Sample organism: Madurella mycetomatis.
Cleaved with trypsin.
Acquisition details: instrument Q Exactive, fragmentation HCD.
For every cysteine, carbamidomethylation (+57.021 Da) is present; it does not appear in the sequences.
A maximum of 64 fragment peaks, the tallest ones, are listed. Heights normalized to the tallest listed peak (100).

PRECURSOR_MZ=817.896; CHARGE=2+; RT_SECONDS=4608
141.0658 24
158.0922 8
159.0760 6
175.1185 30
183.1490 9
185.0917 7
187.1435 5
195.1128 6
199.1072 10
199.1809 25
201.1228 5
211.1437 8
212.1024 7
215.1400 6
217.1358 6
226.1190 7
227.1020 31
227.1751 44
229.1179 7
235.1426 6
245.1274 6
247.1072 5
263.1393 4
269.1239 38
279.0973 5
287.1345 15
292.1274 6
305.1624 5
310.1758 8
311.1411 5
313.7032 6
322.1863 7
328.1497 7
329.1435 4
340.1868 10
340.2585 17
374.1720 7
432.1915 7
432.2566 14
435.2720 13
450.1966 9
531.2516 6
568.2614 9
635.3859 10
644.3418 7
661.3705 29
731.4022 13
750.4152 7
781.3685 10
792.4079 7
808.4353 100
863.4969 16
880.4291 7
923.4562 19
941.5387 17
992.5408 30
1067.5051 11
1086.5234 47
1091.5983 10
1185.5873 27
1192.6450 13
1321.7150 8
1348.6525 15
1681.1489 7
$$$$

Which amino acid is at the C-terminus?
Arginine, i.e. R.

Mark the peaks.
ion	m/z
y1 +R	175.1185
y2 +F	322.1863
y3 +L	435.2720
y5 +PE	661.3705
y6 +F	808.4353
y7 +D	923.4562
y8 +Y	1086.5234
y9 +V	1185.5873
y10 +Y	1348.6525
b2 +GT	159.0760
b3 +Q	287.1345
b4 +Y	450.1966
y1-17	158.0922
y2-17	305.1624
y5-17	644.3418
b2-18	141.0658
b3-18	269.1239
b4-18	432.1915
b5-18	531.2516
int(PE-28)	199.1072
int(PE)	227.1020
int(YV-28)	235.1426
int(FP)	245.1274
int(YV)	263.1393
int(YD)	279.0973
int(QY)	292.1274
int(PEL)	340.1868
int(FPE)	374.1720

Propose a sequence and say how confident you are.
GTQYVYDFPELFR (99%)

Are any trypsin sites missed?
Missed sites: 0.

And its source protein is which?
Acetyl-CoA carboxylase (MMYC01_204157, A0A175W6D6), residues 1539 to 1551.

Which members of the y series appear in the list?
y1, y2, y3, y5, y6, y7, y8, y9 and y10.